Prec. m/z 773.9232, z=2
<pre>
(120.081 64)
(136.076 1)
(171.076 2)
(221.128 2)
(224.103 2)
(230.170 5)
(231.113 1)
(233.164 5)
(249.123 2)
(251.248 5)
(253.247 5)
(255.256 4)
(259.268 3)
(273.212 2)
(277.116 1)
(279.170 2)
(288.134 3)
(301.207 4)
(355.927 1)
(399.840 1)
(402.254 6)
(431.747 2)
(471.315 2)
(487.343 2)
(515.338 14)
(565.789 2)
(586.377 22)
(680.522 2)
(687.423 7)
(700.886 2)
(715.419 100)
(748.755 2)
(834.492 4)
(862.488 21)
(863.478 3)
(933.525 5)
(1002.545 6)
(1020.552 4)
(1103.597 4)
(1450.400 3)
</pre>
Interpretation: [TMT6plex]-ATLAEFASTFIF
Probability: 0.99
Elemental formula: C72[13C]4H112N13[15N]O20
Calculated monoisotopic mass: 1545.8282 Da
Explained intensity: 84%
Bond coverage: 9 of 11
Cleavage: one end was not made by the enzyme
What each peak is: 715.419 b5; 120.081 imm F; 586.377 b4; 862.488 b6; 515.338 b3; 687.423 a5; 1002.545 b8-H2O; 402.254 b2; 230.170 cleaved tag; 933.525 b7; 1020.552 b8; 834.492 a6; 301.207 b1; 1103.597 b9-H2O; 487.343 a3; 279.170 y2; 249.123 internal-TF; 221.128 internal-TF-CO; 273.212 a1; 277.116 internal-EF; 231.113 internal-TF-H2O

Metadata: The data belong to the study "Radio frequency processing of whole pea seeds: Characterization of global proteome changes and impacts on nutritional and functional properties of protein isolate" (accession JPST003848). Taxon: Lathyrus oleraceus subsp. oleraceus. Sample details: material: seed protein isolate. Proteins were cut into peptides with trypsin. Acquisition was done on Q Exactive.